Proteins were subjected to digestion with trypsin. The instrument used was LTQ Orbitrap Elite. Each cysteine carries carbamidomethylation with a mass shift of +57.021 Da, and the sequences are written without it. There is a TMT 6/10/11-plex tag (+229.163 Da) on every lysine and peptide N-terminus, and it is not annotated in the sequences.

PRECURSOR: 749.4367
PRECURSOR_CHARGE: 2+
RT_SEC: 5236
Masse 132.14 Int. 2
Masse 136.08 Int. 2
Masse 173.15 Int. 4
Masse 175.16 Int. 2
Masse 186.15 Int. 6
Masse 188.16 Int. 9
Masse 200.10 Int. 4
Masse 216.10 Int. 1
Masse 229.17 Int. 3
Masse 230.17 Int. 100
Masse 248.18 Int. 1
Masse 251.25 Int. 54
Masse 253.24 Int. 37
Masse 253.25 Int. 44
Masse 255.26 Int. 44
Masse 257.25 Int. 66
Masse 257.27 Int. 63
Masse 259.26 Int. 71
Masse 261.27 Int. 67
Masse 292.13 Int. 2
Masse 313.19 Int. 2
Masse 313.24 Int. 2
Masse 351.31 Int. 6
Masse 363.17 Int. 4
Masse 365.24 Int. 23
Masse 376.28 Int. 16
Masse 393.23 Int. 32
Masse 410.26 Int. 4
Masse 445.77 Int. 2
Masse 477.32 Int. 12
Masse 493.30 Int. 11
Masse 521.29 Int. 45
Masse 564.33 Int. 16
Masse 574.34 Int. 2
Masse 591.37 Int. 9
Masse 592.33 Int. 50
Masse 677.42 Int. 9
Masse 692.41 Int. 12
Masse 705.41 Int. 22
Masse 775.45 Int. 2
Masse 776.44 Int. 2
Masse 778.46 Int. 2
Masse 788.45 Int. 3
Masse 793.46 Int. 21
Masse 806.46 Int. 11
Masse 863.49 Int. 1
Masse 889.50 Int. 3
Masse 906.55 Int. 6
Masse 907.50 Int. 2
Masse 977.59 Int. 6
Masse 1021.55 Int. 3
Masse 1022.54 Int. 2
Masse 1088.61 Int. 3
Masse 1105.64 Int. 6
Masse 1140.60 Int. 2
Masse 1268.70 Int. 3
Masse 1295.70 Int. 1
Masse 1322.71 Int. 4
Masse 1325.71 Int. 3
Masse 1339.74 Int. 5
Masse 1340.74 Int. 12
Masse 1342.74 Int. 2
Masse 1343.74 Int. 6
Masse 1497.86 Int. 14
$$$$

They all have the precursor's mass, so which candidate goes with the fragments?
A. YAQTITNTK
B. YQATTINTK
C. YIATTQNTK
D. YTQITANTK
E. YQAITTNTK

Answer: E

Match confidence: 99%
Interpreted peaks: 376.28 is y1, 477.32 is y2, 591.37 is y3, 692.41 is y4, 793.46 is y5, 906.55 is y6, 977.59 is y7, 1105.64 is y8, 393.23 is b1, 521.29 is b2, 592.33 is b3, 705.41 is b4, 806.46 is b5, 907.50 is b6, 1021.55 is b7, 574.34 is y3-NH3, 775.45 is y5-H2O, 776.44 is y5-NH3, 1088.61 is y8-NH3, 788.45 is b5-H2O, 889.50 is b6-H2O, 365.24 is a1, 493.30 is a2, 564.33 is a3, 677.42 is a4, 778.46 is a5, 1497.86 is precursor, 313.19 is internal-QAI, 136.08 is imm(Y), 230.17 is whole tag